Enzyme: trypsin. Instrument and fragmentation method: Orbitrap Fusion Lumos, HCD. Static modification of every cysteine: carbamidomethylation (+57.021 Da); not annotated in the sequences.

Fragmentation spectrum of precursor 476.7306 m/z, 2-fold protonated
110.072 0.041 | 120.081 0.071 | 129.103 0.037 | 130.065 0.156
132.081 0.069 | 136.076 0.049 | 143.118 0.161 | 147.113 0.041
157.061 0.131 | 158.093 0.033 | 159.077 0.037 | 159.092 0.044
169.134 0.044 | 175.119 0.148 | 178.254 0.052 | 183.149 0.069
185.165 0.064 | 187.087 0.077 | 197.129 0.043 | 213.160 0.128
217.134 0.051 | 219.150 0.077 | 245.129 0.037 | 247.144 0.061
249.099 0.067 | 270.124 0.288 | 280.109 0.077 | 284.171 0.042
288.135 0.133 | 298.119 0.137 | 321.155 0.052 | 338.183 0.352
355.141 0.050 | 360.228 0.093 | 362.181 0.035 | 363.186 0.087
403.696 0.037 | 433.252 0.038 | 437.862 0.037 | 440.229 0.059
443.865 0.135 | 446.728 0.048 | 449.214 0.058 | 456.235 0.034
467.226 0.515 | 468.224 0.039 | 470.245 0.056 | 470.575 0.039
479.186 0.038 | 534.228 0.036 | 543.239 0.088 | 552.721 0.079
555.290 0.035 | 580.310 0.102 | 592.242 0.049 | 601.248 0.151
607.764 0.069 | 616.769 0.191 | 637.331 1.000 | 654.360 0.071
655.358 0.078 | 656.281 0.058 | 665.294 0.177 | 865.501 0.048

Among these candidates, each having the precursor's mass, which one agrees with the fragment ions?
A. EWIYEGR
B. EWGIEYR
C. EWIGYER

Option B, EWGIEYR. Match counts for b and y ions: 2 for A, 5 for B and 3 for C.

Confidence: firm
Marked peaks:
y5: 637.331
y3: 467.226
y2: 338.183
y1: 175.119
b2-H2O: 298.119
a2: 288.135
y4: 580.310
y3-H2O: 449.214
y2-NH3: 321.155
b3-H2O: 355.141
imm(Y): 136.076
imm(W): 159.092
y6-NH3 2+: 403.696
y1-NH3: 158.093